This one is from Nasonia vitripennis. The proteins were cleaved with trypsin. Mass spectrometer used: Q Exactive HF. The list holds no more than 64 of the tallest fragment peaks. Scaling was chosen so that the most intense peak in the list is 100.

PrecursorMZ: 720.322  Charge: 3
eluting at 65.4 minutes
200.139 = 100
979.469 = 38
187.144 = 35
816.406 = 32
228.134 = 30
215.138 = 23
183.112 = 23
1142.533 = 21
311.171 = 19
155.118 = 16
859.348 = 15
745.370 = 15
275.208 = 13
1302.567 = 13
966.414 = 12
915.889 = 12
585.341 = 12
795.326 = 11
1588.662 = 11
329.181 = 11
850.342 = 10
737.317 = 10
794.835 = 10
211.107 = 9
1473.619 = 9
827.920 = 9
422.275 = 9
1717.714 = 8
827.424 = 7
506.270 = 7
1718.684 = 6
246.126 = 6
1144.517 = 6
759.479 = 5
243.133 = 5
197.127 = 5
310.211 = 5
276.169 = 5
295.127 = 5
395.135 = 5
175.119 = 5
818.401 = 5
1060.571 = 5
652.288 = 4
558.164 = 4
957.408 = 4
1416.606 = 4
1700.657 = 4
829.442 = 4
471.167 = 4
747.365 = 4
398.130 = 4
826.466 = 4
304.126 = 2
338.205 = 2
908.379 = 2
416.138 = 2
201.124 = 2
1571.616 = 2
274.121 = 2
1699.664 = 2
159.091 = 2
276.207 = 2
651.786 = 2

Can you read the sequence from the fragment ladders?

With a charge of 3+, the precursor at m/z 720.322 amounts to 2157.944 Da as a neutral molecule.

y ladder, starting at 19.018 for water plus a proton, read from the C-terminus:
y2 275.208: +256.190 = a gap consistent with K + K
y3 422.275: +147.067 = F
y4 585.341: +163.066 = Y
y5 745.370: +160.029 = C(+57.02)
y6 816.406: +71.036 = A
y7 979.469: +163.063 = Y
y8 1142.533: +163.064 = Y
y9 1302.567: +160.034 = C(+57.02)
y10 1416.606: +114.039 = N
y11 1473.619: +57.013 = G
y12 1588.662: +115.043 = D
y13 1717.714: +129.052 = E
Intact peptide (MH+) less the final y ion: 441.24 = unidentified residues

From the N-terminus, the b series, with one proton (1.007) as its origin:
b2 228.134: +227.127 = possibly A + R, or L/I + N, or Q + V
b3 329.181: +101.047 = T

Joining the ladders at b 329.181 and y 1717.714: 113.06 = L/I

Sequence with mass gaps: [gap 227.127]TLEDGNC(cam)YYAC(cam)YF[gap 256.190]. Any L could be I.

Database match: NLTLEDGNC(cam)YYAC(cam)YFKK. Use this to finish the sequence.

- NL: calculated 227.127, observed 227.127
- KK: calculated 256.190, observed 256.190
The whole peptide comes to 2157.950 Da, against 2157.944 measured.

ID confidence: 0.99
Identified fragments:
ion	m/z
y2	275.208
y3	422.275
y4	585.341
y5	745.370
y6	816.406
y7	979.469
y8	1142.533
y9	1302.567
y9(2+)	651.786
y10	1416.606
y11	1473.619
y11(2+)	737.317
y12	1588.662
y12(2+)	794.835
y13	1717.714
y13(2+)	859.348
y14(2+)	915.889
y15(2+)	966.414
b2	228.134
b3	329.181
y12-17	1571.616
y13-18	1699.664
y13-17	1700.657
y13-18(2+)	850.342
y15-18(2+)	957.408
b2-17	211.107
b3-18	311.171
a2	200.139
internal LT-28	187.144
internal LT-18	197.127
internal LT	215.138
internal LE	243.133
internal FK	276.169
internal YAC(cam)	395.135
internal EDGN	416.138
internal C(cam)YF	471.167